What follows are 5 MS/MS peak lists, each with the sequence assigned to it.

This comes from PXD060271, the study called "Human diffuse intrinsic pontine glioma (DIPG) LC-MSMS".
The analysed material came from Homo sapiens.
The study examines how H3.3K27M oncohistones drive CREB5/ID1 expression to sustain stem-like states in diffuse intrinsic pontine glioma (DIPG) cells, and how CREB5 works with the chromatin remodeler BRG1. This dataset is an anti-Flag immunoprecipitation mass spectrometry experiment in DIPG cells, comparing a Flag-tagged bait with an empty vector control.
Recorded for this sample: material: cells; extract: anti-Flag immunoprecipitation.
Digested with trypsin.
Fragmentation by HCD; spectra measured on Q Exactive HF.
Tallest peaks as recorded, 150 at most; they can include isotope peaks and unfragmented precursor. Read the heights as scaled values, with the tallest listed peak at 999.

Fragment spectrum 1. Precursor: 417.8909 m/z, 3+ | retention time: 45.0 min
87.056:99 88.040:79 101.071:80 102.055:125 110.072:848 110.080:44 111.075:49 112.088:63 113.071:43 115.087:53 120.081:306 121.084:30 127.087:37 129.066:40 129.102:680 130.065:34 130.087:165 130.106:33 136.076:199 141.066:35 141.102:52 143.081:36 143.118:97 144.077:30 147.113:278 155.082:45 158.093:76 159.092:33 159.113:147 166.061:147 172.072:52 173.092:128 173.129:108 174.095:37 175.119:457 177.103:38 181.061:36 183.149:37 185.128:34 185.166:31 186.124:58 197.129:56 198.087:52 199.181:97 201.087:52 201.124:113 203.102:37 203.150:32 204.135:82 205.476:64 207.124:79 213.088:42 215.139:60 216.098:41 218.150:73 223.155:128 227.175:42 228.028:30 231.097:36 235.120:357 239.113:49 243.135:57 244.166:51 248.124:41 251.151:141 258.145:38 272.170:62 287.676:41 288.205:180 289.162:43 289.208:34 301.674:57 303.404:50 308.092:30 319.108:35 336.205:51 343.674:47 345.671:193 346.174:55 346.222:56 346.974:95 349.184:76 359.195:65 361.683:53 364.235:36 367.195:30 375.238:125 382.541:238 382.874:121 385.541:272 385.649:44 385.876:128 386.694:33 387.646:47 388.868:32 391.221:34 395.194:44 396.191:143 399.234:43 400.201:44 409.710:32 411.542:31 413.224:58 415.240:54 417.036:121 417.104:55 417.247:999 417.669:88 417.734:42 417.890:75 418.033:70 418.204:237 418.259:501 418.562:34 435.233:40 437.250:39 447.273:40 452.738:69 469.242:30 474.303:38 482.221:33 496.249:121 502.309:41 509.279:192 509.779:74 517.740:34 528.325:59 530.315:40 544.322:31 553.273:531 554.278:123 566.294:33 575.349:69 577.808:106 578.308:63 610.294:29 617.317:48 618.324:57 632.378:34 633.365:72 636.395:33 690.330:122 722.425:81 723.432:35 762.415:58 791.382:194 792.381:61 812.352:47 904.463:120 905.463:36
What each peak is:
- 110.072: Imm-H
- 553.273: y5
- 175.119: y1
- 235.120: b2
- 120.081: Imm-F
- 385.541: y10^3
- 791.382: y7
- 345.671: y6^2
- 509.279: y9^2
- 396.191: y7^2
- 385.876: y10^3 isotope
- 554.278: y5 isotope
- 690.330: y6
- 496.249: y4
- 904.463: y8
- 577.808: y10^2
- 207.124: a2
- 158.093: y1-NH3
- 349.184: y3
- 417.890: p^3
- 509.779: y9^2 isotope
- 452.738: y8^2
- 112.088: Imm-R-NH3
- 578.308: y10^2 isotope
- 792.381: y7 isotope
- 346.174: y6^2 isotope
- 111.075: Imm-H isotope
- 905.463: y8 isotope
- 364.235: int. HLI
- 544.322: b5-H2O
- 121.084: Imm-F isotope
Rank 1: PHLITHGFSSR [secure]
Theoretical neutral mass: 1250.6520 Da
Source protein: U3 small nucleolar ribonucleoprotein protein IMP4 (IMP4, Q96G21)
Neutral mass: 1250.651 Da

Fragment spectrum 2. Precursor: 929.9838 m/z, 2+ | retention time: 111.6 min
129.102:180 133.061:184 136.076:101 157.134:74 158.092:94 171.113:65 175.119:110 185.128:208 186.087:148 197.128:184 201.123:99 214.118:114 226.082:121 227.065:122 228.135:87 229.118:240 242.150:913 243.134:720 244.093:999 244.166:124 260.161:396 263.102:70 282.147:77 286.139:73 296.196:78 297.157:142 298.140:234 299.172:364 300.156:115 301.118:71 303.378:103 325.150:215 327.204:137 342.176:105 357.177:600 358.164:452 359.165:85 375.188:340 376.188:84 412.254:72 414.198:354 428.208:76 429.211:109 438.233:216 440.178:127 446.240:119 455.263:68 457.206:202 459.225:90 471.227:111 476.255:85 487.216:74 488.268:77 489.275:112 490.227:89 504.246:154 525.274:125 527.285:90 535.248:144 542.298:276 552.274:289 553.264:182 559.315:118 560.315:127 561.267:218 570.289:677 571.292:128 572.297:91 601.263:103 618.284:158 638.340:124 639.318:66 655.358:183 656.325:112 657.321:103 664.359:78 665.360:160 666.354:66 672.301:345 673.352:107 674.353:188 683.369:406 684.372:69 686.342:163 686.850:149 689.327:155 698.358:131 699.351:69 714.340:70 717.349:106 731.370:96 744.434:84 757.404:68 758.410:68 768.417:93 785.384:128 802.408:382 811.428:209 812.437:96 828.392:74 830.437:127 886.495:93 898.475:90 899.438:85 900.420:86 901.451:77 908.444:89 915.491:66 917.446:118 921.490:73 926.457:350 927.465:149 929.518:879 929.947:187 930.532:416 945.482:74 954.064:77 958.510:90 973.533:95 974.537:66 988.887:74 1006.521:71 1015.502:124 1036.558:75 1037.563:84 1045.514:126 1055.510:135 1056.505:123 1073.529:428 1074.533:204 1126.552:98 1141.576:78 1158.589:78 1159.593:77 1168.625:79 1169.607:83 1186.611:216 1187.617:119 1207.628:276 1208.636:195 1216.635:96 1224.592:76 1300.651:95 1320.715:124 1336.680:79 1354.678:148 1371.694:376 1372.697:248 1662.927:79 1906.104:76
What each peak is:
- 242.150: y2-H2O
- 243.134: y2-NH3
- 570.289: b6
- 357.177: b3
- 358.164: y3-NH3
- 1073.529: b10
- 683.369: b7
- 260.161: y2
- 1371.694: b13
- 299.172: int. INA
- 414.198: b4
- 926.457: b9
- 375.188: y3
- 552.274: b6-H2O
- 542.298: a6
- 1372.697: b13 isotope
- 229.118: b2
- 1186.611: b11
- 811.428: b8
- 1074.533: b10 isotope
- 553.264: b6-NH3
- 665.360: b7-H2O
- 504.246: int. IQDF
- 927.465: b9 isotope
- 1354.678: b13-NH3
- 327.204: int. GGVI
- 1055.510: b10-H2O
- 571.292: b6 isotope
- 1056.505: b10-H2O isotope
- 446.240: int. FINA
- 1187.617: b11 isotope
- 559.315: y5
- 300.156: int. ALD
- 214.118: int. GGV
- 656.325: y6-NH3
- 673.352: y6
- 342.176: int. QGGV
- 201.123: a2
- 812.437: b8 isotope
- 1300.651: b12
- 572.297: b6 2nd isotope
- 908.444: b9-H2O
- 490.227: int. DFIN
- 359.165: y3-NH3 isotope
- 376.188: int. DFI
- 1158.589: y10-H2O
- 1159.593: y10-H2O isotope
- 488.268: y4
- 412.254: int. INAL
- 684.372: b7 isotope
- 666.354: b7-NH3
- 915.491: y8-H2O
Rank 1: LDQGGVIQDFINALDQL [secure]
Theoretical neutral mass: 1857.9472 Da
Source protein: DNA-dependent protein kinase catalytic subunit (PRKDC, P78527)
Neutral mass: 1857.953 Da

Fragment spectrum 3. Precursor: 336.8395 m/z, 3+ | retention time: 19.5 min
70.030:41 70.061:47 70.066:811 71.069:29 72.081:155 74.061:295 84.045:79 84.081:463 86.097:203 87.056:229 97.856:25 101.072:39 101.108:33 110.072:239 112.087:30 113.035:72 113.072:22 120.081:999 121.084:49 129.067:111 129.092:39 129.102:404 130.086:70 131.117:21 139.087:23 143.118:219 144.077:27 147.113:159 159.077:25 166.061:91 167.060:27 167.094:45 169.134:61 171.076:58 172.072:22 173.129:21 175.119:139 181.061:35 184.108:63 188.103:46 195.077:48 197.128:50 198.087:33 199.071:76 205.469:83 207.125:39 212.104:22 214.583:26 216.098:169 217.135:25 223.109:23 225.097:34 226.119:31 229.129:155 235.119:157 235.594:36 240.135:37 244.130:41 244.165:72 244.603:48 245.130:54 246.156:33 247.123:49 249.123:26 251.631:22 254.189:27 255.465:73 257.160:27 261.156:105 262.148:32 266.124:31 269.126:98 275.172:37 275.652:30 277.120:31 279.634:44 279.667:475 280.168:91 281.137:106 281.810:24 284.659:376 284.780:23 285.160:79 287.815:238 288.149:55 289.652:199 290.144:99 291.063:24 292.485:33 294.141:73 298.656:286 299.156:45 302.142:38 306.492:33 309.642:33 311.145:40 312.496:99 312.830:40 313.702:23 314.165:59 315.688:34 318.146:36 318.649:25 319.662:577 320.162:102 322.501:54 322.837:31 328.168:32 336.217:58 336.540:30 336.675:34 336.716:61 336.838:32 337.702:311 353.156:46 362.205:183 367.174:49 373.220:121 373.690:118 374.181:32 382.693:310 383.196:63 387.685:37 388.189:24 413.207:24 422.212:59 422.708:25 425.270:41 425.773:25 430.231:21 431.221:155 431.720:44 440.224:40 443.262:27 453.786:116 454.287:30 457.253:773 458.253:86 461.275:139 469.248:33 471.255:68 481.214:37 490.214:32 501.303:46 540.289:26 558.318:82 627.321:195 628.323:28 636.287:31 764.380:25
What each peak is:
- 120.081: Imm-F
- 70.066: Imm-P
- 84.081: Imm-K-NH3
- 129.102: y1-H2O
- 382.693: y6^2
- 74.061: y1^2
- 110.072: Imm-H
- 287.815: y7^3
- 627.321: y5
- 147.113: y1
- 431.221: y7^2
- 373.690: y6-H2O^2
- 84.045: Imm-Q-NH3
- 255.465: y6^3
- 130.086: y1-NH3
- 383.196: y6^2 isotope
- 314.165: y5^2
- 422.212: y7-H2O^2
- 288.149: y7^3 isotope
- 245.130: b2
- 121.084: Imm-F isotope
- 353.156: int. SAH(cam)
- 431.720: y7^2 isotope
- 101.072: Imm-Q
- 275.172: y2
- 481.214: int. SAH(cam)Q
- 469.248: y3
- 101.108: Imm-K
- 374.181: y6-NH3^2
- 490.214: int. HSAH(cam)
- 336.838: p^3
- 71.069: Imm-P isotope
- 628.323: y5 isotope
- 257.160: y2-H2O
- 540.289: y4
- 422.708: y7-NH3^2
- 764.380: y6
- 217.135: a2
Rank 1: FPHSAH(cam)QK [probable]
Theoretical neutral mass: 1007.4937 Da
Source protein: Large ribosomal subunit protein eL14 (RPL14, P50914)
Neutral mass: 1007.497 Da

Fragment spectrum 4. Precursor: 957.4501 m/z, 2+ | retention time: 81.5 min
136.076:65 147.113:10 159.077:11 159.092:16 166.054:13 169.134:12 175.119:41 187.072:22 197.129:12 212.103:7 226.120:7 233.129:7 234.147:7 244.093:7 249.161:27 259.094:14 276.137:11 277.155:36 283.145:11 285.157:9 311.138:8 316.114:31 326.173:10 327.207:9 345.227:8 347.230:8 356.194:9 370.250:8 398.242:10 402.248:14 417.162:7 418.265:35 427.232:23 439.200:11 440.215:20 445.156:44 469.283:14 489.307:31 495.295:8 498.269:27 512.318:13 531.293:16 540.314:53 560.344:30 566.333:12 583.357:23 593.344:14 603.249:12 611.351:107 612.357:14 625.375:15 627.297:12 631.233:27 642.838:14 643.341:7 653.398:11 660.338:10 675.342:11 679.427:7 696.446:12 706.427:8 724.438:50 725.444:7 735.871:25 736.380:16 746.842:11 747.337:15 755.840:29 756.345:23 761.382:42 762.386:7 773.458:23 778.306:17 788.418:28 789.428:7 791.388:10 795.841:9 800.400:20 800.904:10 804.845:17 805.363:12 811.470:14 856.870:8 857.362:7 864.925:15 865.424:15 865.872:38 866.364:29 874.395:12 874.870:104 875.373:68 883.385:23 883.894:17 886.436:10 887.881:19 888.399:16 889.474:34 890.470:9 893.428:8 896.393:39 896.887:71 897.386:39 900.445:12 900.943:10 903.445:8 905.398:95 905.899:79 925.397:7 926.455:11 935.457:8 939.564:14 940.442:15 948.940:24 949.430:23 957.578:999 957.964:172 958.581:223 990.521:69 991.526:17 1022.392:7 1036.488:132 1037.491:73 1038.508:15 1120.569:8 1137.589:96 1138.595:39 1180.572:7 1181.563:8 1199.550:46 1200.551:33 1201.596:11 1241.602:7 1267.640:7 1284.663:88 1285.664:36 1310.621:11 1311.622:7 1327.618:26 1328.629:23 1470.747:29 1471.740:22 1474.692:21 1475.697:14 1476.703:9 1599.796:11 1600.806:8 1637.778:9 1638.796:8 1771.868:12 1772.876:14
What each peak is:
- 1036.488: y8
- 1037.491: y8 isotope
- 136.076: Imm-Y
- 1199.550: y9
- 761.382: y6-H2O
- 175.119: y1
- 277.155: b2
- 1200.551: y9 isotope
- 249.161: a2
- 1327.618: y10
- 948.940: p-NH3^2
- 1328.629: y10 isotope
- 1474.692: y11
- 440.215: b3
- 1475.697: y11 isotope
- 1476.703: y11 2nd isotope
- 345.227: y3
- 1181.563: y9-H2O
- 762.386: y6-H2O isotope
Rank 1: LYYFQYPC(cam)YQE(me)GLR [probable]
Theoretical neutral mass: 1912.8818 Da
Source protein: DNA dC->dU-editing enzyme APOBEC-3C (APOBEC3C, Q9NRW3)
Neutral mass: 1912.886 Da

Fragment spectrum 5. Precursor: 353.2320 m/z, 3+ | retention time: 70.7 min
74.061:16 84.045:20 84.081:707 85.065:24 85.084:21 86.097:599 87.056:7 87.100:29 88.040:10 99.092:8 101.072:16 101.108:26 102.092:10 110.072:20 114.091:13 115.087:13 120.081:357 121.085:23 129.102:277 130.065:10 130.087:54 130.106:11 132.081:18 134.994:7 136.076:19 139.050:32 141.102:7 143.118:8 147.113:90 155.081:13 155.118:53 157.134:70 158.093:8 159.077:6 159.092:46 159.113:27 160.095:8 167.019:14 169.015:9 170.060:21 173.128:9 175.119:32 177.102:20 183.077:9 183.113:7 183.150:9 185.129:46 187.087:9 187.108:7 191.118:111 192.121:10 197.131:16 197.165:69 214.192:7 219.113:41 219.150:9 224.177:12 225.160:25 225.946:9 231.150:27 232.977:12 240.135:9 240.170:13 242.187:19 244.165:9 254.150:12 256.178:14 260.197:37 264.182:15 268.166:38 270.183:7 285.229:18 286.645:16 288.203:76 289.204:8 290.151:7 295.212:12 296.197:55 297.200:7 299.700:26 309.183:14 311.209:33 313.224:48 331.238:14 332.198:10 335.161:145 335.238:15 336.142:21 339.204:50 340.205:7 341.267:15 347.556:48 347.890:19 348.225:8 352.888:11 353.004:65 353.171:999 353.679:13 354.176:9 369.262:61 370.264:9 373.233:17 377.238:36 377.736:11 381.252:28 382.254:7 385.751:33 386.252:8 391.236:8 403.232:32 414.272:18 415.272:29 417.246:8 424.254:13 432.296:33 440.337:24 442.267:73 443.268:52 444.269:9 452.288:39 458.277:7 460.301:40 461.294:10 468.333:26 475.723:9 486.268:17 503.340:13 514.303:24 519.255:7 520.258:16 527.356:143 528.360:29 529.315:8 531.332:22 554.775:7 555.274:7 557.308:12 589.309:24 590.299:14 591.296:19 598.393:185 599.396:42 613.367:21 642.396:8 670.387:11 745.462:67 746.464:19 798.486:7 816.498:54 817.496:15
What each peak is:
- 84.081: Imm-K-NH3
- 86.097: Imm-L/I
- 120.081: Imm-F
- 129.102: y1-H2O
- 598.393: y6
- 527.356: y5
- 191.118: int. AF-CO
- 147.113: y1
- 157.134: int. IA-CO
- 745.462: y7
- 296.197: b3-NH3
- 816.498: y8
- 130.087: y1-NH3
- 339.204: int. AIT(-h2o)A
- 313.224: b3
- 347.556: p-NH3^3
- 185.129: int. IA
- 599.396: y6 isotope
- 219.113: int. AF
- 268.166: int. AIT(-h2o)
- 260.197: y2
- 403.232: int. IAFA
- 528.360: y5 isotope
- 87.100: Imm-L/I isotope
- 381.252: int. IT(-h2o)AI
- 299.700: y6^2
- 101.108: a1
- 225.160: b2-NH3
- 514.303: b5-NH3
- 121.085: Imm-F isotope
- 531.332: b5
- 85.084: Imm-K-NH3 isotope
- 746.464: y7 isotope
- 242.187: b2
- 347.890: p-NH3^3 isotope
- 285.229: a3
- 414.272: y4
- 373.233: y7^2
- 197.131: int. IT(-h2o)
- 74.061: y1^2
- 264.182: y5^2
- 817.496: y8 isotope
- 331.238: y3
- 155.081: int. T(-h2o)A
- 295.212: b3-H2O
- 224.177: b2-H2O
- 130.106: y1-H2O isotope
- 332.198: int. IAF
- 192.121: int. AF-CO isotope
- 391.236: b8-NH3^2
- 348.225: p-NH3^3 2nd isotope
- 290.151: int. AFA
- 297.200: b3-NH3 isotope
- 382.254: int. IT(-h2o)AI isotope
- 214.192: a2
- 340.205: int. AIT(-h2o)A isotope
- 798.486: b8
Rank 1: KIAFAIT(-h2o)AIK [probable]
Theoretical neutral mass: 1056.6696 Da
Source protein: Small ribosomal subunit protein uS13 (RPS18, P62269)
Neutral mass: 1056.674 Da